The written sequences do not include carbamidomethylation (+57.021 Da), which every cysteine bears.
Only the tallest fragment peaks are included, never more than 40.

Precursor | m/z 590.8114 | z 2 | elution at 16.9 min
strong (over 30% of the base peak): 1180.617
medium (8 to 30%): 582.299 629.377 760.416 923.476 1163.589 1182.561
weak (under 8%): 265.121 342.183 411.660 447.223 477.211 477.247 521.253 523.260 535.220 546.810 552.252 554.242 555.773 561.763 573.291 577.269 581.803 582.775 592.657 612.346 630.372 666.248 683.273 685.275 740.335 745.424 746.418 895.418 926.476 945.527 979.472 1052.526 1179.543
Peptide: KEYMPLMIR
Conf.: 99%
Next best: nothing close
Share of listed intensity explained: 70% | Bond coverage: 5 of 8 | From protein: O-antigen ligase-related domain-containing protein (Amuc_0168, B2ULW8) | Species: Akkermansia muciniphila | Stretches of unproven order: P5-M7, I8-R9
What each peak is:
m/z 629.377: y5
m/z 760.416: y6
m/z 923.476: y7
m/z 1052.526: y8
m/z 552.252: b4
m/z 447.223: b7++
m/z 612.346: y5-NH3
m/z 535.220: b4-NH3
m/z 581.803: precursor-H2O++
m/z 582.299: precursor-NH3++
m/z 1180.617: precursor
m/z 342.183: int(MPL)

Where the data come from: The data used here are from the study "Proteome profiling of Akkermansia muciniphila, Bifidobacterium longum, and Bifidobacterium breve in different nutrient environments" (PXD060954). The sample under study is from Akkermansia muciniphila ATCC BAA-835. Experimental condition: strain: ATCC BAA-835; treatment: monoculture; medium: BHI base medium; material: cell pellet; time: 24 h. The sample was digested using trypsin. Run on timsTOF Pro.